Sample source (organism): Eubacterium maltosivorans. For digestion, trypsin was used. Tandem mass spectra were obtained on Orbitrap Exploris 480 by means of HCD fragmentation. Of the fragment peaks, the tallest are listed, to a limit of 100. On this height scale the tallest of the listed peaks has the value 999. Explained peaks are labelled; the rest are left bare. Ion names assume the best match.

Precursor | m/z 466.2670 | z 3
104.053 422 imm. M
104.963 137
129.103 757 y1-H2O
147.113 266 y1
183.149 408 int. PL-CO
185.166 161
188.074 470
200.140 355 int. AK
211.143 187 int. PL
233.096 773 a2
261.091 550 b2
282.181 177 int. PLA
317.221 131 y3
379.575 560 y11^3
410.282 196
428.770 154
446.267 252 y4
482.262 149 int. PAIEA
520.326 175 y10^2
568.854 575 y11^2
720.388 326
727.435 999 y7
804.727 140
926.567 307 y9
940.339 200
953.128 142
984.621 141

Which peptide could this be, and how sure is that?
MEPLAKPAIEAVK
Confidence in the match: 99%